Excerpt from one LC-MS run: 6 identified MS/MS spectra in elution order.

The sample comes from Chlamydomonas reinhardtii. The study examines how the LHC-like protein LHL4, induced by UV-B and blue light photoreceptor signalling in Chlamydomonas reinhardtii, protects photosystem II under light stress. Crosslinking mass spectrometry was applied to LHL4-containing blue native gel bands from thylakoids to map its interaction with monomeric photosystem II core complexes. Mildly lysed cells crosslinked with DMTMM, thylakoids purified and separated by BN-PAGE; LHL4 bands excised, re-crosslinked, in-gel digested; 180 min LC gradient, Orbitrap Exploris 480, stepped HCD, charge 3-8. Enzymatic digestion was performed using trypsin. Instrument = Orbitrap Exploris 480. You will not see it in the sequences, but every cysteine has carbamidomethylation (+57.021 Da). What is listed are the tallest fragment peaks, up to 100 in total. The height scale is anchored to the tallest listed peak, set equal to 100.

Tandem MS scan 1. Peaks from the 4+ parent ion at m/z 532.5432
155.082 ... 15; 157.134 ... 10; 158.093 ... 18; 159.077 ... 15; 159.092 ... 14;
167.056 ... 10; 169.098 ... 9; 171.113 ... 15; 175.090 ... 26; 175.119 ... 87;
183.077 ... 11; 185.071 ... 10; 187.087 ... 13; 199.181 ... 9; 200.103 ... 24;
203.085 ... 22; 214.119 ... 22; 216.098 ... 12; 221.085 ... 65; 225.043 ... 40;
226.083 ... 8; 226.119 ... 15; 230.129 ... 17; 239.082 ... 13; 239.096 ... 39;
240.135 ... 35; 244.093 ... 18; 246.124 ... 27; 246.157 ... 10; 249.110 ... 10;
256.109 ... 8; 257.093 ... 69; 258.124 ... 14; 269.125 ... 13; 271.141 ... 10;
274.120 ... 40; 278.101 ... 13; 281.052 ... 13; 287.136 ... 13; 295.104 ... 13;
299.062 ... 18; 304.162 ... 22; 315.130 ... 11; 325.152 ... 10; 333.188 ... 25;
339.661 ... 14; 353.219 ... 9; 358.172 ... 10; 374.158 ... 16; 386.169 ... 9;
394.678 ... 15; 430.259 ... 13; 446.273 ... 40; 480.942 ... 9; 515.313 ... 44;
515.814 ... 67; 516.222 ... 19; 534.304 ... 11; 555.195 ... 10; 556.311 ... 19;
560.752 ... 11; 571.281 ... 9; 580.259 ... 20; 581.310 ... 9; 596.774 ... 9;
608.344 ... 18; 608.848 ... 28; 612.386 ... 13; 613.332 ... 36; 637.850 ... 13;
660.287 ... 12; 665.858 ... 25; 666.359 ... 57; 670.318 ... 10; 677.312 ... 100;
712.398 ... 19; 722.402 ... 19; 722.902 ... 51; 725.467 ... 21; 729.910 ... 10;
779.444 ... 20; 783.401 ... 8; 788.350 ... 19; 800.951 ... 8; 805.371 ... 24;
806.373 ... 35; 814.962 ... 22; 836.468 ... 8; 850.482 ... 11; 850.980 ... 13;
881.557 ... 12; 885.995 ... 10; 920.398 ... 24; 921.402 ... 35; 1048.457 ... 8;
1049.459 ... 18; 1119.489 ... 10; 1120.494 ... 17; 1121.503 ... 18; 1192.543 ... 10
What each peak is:
m/z 158.09: y1-NH3
m/z 159.08: b2
m/z 175.12: y1
m/z 214.12: internal AAA
m/z 246.16: y2
m/z 269.13: b3-H2O
m/z 271.14: internal QAA
m/z 287.14: b3
m/z 333.19: y3
m/z 358.17: b4
m/z 446.27: y4
m/z 515.31: y9 2+
m/z 571.28: b7
m/z 608.34: y11 2+
m/z 665.86: y12 2+
m/z 666.36: b8-H2O
m/z 722.40: y13 2+
m/z 779.44: b9-H2O
Sequence: ASQAAAALLDADKRVAELSAR (high)
Precursor mass error: -0.3 ppm
Backbone bonds with an ion: 12 of 20
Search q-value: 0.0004

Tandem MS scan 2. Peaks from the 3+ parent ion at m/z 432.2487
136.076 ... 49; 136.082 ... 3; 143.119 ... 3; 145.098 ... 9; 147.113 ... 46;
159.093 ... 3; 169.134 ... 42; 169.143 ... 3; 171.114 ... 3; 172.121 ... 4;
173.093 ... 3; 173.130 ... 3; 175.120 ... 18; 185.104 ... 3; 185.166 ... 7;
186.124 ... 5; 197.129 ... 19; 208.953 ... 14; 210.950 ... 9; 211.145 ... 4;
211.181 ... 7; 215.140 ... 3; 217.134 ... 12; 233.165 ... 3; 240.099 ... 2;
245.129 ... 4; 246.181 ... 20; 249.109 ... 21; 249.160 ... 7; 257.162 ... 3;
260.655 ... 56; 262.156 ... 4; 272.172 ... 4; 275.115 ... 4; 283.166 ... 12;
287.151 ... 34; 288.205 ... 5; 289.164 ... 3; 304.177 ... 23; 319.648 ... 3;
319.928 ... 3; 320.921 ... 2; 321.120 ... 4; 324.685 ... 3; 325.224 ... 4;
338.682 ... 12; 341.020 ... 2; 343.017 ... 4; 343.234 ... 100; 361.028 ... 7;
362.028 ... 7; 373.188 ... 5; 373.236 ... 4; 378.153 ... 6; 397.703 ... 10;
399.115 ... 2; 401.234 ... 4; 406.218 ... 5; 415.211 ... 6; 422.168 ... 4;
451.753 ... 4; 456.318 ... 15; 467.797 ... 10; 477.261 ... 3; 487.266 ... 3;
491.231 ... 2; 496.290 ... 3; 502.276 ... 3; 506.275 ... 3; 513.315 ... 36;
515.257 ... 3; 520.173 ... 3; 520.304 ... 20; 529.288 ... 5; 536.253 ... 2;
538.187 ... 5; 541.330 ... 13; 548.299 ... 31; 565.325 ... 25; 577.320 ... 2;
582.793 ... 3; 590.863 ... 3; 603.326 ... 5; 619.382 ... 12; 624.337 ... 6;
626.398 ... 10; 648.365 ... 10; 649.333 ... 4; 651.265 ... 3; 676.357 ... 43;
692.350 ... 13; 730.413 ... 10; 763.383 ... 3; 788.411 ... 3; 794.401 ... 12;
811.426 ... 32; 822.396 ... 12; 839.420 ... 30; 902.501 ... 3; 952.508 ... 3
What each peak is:
m/z 136.08: imm. Y
m/z 147.11: y1
m/z 169.13: internal PV-CO
m/z 172.12: y3 2+
m/z 197.13: internal PV
m/z 211.15: internal IP
m/z 217.13: internal PF-CO
m/z 245.13: internal PF
m/z 246.18: y2
m/z 287.15: b2-NH3
m/z 304.18: b2
m/z 325.22: y3-H2O
m/z 338.68: b5 2+
m/z 343.23: y3
m/z 373.19: internal PFQ
m/z 373.24: a3
m/z 401.23: b3
m/z 456.32: y4
m/z 496.29: y8 2+
m/z 520.30: a4
m/z 529.29: internal RPFQ
m/z 536.25: internal PFQY
m/z 548.30: b4
m/z 619.38: y5
m/z 648.37: a5
m/z 649.33: internal PFQYI
m/z 676.36: b5
m/z 730.41: y6-NH3
m/z 811.43: a6
m/z 822.40: b6-NH3
m/z 839.42: b6
m/z 952.51: b7
Sequence: FRPFQYIPVK (high)
Precursor mass error: +0.7 ppm
Backbone bonds with an ion: 8 of 9
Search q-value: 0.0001

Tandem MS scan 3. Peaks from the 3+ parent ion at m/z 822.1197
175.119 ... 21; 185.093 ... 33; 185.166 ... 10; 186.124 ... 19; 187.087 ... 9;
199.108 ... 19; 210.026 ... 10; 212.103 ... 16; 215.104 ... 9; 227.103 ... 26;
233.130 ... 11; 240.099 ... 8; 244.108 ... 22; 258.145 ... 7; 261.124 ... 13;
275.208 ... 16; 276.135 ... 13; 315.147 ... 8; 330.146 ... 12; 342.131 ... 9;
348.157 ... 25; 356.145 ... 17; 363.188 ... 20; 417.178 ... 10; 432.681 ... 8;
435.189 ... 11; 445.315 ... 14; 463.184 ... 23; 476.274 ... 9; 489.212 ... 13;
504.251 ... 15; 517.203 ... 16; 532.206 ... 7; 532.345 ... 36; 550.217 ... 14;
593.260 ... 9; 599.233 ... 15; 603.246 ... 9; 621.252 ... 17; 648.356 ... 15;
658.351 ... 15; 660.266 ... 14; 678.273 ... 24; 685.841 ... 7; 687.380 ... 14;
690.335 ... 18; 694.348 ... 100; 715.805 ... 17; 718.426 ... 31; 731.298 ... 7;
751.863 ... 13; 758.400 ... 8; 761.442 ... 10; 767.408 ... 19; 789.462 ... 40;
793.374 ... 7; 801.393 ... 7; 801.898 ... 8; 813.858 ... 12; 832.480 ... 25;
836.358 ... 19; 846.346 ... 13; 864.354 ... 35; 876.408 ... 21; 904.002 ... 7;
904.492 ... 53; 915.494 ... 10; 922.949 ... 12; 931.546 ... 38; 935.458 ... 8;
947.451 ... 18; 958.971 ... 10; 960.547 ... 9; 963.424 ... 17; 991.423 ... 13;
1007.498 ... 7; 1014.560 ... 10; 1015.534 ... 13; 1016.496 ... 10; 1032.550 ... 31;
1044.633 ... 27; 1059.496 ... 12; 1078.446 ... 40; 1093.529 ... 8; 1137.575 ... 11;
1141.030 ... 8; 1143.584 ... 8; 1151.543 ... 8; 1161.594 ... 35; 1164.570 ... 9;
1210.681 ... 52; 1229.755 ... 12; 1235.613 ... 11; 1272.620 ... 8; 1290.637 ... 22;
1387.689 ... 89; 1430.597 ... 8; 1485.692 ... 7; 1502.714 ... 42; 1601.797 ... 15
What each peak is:
m/z 199.11: b2-NH3
m/z 258.15: y2-H2O
m/z 363.19: y3
m/z 476.27: y4
m/z 648.36: y6
m/z 658.35: b6
m/z 758.40: b15-H2O 2+
m/z 761.44: y7
m/z 767.41: b15 2+
m/z 832.48: y8
m/z 904.00: y18 2+
m/z 931.55: y9
m/z 935.46: b8
m/z 960.55: y19 2+
m/z 1044.63: y10
m/z 1093.53: b10
m/z 1164.57: b11
m/z 1229.76: y12
m/z 1235.61: b12
Sequence: KSNNTIYNASAAGKIVAITALSEK (high)
Precursor mass error: +1.6 ppm
Backbone bonds with an ion: 13 of 23
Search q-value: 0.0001
Another precursor seems to contribute: SPYSDAGWVDPEEQDAWSGLKK (3+), giving b2 185.09, y2 275.21, b3 348.16, b4 435.19, y4 445.32, y5 532.35, b5 550.22, b6 621.25, b7 678.27, y6 718.43, y7 789.46, b8 864.35, y8 904.49, b9 963.42, y9 1032.55, b10 1078.45, y10 1161.59, y11 1290.64, y12 1387.69, y13 1502.71

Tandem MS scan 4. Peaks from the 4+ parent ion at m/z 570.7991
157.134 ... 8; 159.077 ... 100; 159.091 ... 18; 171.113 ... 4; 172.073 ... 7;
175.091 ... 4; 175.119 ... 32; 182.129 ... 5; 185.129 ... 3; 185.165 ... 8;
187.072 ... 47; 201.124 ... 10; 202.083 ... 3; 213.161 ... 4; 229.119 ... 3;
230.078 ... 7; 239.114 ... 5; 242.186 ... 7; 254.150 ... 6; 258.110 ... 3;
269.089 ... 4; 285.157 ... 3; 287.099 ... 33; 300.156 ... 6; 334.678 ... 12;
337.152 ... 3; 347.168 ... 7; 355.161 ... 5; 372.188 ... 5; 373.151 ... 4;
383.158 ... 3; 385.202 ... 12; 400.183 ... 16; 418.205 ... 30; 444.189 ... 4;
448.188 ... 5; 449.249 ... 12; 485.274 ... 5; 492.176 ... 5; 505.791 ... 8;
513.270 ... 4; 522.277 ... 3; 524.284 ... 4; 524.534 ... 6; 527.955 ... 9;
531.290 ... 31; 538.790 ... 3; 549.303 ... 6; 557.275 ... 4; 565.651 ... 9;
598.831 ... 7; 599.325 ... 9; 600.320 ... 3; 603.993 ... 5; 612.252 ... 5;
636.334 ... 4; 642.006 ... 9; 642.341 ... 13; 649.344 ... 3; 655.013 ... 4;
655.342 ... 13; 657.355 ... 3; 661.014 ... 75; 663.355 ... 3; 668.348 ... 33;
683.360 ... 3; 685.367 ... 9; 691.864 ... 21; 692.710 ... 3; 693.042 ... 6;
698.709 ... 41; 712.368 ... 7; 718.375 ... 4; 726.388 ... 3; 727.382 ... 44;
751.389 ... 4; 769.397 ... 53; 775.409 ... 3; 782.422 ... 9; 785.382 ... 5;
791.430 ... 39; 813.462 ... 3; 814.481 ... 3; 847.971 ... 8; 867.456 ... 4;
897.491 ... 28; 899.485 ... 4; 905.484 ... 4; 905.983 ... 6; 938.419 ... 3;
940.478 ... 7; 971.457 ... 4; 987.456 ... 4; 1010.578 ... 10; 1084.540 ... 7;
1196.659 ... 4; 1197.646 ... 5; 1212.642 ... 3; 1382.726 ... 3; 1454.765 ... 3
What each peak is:
m/z 157.13: internal AL-CO
m/z 159.08: a2
m/z 159.09: imm. W
m/z 171.11: internal LG
m/z 172.07: internal GN
m/z 175.12: y1
m/z 185.13: internal AL
m/z 187.07: b2
m/z 201.12: internal DI-CO
m/z 202.08: internal ND-CO
m/z 229.12: internal DI
m/z 230.08: internal ND
m/z 239.11: internal TH
m/z 242.19: internal IK
m/z 258.11: internal AGE
m/z 285.16: internal LGN
m/z 287.10: internal GND
m/z 300.16: b3
m/z 334.68: y6 2+
m/z 347.17: y3
m/z 373.15: internal GEW
m/z 385.20: y7 2+
m/z 400.18: internal LGND
m/z 418.21: y4
m/z 444.19: internal AGEW
m/z 449.25: y8 2+
m/z 505.79: y9 2+
m/z 524.28: y19 4+
m/z 524.53: y19 4+ M+1
m/z 527.96: y14 3+
m/z 531.29: y5
m/z 565.65: y15 3+
m/z 598.83: y10 2+
m/z 603.99: y16 3+
m/z 642.01: y17 3+
m/z 642.34: y17 3+ M+1
m/z 661.01: y18 3+
m/z 663.36: y11 2+
m/z 668.35: y6
m/z 691.86: y12 2+
m/z 698.71: y19 3+
m/z 718.38: y13-H2O 2+
m/z 727.38: y13 2+
m/z 751.39: y7-H2O
m/z 769.40: y7
m/z 782.42: y14-H2O 2+
m/z 791.43: y14 2+
m/z 847.97: y15 2+
m/z 897.49: y8
m/z 905.48: y16 2+
m/z 905.98: y16 2+ M+1
m/z 1010.58: y9
m/z 1196.66: y10
m/z 1382.73: y12
Sequence: DALGNDIKAGEWLKTHLAGDR (high)
Precursor mass error: +0.6 ppm
Backbone bonds with an ion: 18 of 20
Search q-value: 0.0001

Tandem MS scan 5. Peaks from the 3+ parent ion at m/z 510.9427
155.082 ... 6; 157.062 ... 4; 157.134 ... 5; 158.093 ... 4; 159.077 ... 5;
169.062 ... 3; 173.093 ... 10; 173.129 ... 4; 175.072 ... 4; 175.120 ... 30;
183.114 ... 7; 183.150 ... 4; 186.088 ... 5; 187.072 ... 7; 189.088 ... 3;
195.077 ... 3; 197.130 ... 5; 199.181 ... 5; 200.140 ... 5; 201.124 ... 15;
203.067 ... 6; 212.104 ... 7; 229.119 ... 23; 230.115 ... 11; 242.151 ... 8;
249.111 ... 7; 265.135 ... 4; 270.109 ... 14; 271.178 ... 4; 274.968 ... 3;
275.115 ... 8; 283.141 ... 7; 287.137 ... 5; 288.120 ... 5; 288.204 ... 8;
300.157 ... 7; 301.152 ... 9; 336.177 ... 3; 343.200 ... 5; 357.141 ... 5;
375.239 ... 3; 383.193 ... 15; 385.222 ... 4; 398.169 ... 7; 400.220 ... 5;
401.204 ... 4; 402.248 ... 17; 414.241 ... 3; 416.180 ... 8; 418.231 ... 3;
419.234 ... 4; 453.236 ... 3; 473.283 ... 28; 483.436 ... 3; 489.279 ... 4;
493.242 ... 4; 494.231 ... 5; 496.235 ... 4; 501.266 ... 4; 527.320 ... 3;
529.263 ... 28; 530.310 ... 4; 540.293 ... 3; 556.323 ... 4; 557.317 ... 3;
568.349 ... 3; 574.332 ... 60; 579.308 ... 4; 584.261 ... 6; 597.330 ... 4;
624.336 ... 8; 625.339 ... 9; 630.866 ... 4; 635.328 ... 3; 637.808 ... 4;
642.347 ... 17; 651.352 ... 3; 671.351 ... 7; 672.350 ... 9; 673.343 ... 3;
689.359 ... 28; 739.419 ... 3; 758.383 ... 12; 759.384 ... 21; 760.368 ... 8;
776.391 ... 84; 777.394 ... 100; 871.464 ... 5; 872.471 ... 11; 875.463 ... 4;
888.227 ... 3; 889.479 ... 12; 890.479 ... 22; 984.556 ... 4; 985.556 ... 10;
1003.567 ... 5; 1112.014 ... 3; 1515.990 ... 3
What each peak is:
m/z 155.08: internal AT-H2O
m/z 158.09: y1-NH3
m/z 159.08: internal DA-CO
m/z 173.09: internal AT
m/z 175.07: internal SD-CO
m/z 175.12: y1
m/z 186.09: internal AN
m/z 187.07: internal DA
m/z 201.12: a2
m/z 203.07: internal SD
m/z 212.10: internal TQ-H2O
m/z 229.12: b2
m/z 230.12: internal TQ
m/z 242.15: internal QL
m/z 270.11: internal DAT-H2O
m/z 271.18: y2-NH3
m/z 283.14: internal ATQ-H2O
m/z 287.14: internal TAN
m/z 288.12: internal DAT
m/z 288.20: y2
m/z 300.16: b3
m/z 301.15: internal ATQ
m/z 336.18: y6-H2O 2+
m/z 343.20: internal TQL
m/z 383.19: b4-H2O
m/z 385.22: y3-NH3
m/z 400.22: internal TANL
m/z 401.20: b4
m/z 402.25: y3
m/z 416.18: internal DATQ
m/z 473.28: y4
m/z 501.27: a5
m/z 529.26: b5
m/z 556.32: y5-H2O
m/z 574.33: y5
m/z 624.34: b6-H2O
m/z 642.35: b6
m/z 671.35: y6-H2O
m/z 689.36: y6
m/z 758.38: y7-H2O
m/z 776.39: y7
m/z 871.46: y8-H2O
m/z 889.48: y8
m/z 984.56: y9-H2O
Sequence: LDATQLLSDTANLR (high)
Precursor mass error: +0.9 ppm
Backbone bonds with an ion: 12 of 13
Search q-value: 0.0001

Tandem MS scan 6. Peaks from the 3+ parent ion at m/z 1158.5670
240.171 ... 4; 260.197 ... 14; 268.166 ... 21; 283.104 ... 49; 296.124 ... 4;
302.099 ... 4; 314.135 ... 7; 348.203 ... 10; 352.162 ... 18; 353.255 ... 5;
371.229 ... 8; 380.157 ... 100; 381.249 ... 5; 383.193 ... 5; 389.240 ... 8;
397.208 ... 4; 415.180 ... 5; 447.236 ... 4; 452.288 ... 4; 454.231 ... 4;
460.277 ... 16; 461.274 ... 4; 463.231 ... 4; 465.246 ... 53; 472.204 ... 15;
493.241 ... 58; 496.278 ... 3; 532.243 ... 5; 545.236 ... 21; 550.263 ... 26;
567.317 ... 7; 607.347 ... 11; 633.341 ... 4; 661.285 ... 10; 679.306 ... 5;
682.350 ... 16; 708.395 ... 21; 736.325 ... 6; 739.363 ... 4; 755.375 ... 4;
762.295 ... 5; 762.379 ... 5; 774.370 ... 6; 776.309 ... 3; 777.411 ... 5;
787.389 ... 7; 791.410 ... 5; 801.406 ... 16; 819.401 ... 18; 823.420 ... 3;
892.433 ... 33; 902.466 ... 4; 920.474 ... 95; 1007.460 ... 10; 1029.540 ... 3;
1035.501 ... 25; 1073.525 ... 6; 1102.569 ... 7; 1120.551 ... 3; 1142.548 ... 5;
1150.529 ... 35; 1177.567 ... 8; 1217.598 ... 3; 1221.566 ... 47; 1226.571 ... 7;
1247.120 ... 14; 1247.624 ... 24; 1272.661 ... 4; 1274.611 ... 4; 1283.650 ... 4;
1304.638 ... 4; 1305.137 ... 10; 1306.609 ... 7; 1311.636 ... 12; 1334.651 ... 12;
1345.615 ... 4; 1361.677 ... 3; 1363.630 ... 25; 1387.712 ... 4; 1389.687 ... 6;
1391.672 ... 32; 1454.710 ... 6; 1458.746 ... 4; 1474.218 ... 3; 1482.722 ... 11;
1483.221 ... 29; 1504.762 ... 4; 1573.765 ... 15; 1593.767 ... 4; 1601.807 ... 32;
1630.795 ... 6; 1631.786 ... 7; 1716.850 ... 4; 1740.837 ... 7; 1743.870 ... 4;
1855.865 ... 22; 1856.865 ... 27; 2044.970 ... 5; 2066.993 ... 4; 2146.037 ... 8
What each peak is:
m/z 260.20: y2
m/z 268.17: internal GPL
m/z 283.10: b4-NH3
m/z 296.12: internal PDT-H2O
m/z 302.10: internal ADD
m/z 314.14: internal PDT
m/z 348.20: internal PLH
m/z 371.23: y3-H2O
m/z 380.16: b5-NH3
m/z 381.25: internal PLGL
m/z 383.19: internal GLDP
m/z 389.24: y3
m/z 397.21: internal PLGE
m/z 415.18: internal EGLD
m/z 452.29: internal PLGLA
m/z 454.23: internal PLGEG
m/z 460.28: y4
m/z 463.23: internal DPLH
m/z 493.24: b6-NH3
m/z 532.24: internal PDTFA
m/z 545.24: internal PGGAFD
m/z 550.26: b7-NH3
m/z 567.32: internal PLGEGL
m/z 607.35: y5
m/z 661.29: internal PDTFAE
m/z 679.31: b8-NH3
m/z 708.40: y6
m/z 736.33: b9-NH3
m/z 801.41: y15 2+
m/z 823.42: y7
m/z 902.47: y8-H2O
m/z 920.47: y8
m/z 1035.50: y9
m/z 1073.53: y21 2+
m/z 1150.53: y10
m/z 1221.57: y11
m/z 1247.12: y24 2+
m/z 1247.62: y24 2+ M+1
m/z 1304.64: y25 2+
m/z 1305.14: y25 2+ M+1
m/z 1311.64: b14-NH3
m/z 1334.65: y12
m/z 1389.69: y27 2+
m/z 1391.67: y13
m/z 1474.22: y29-NH3 2+
m/z 1504.76: y14
m/z 1593.77: b18-NH3
m/z 1601.81: y15
m/z 1716.85: y16
m/z 1740.84: b19-NH3
m/z 1855.87: b20-NH3
m/z 1856.87: b20-NH3 M+1
m/z 2146.04: y21
Sequence: ANGGPLGEGLDPLHPGGAFDPLGLADDPDTFAELK (fairly high) / NAGGPLGEGLDPLHPGGAFDPLGLADDPDTFAELK (very low)
The order of two neighbouring residues is in doubt.
Precursor mass error: +0.1 ppm
Backbone bonds with an ion: 19 of 34
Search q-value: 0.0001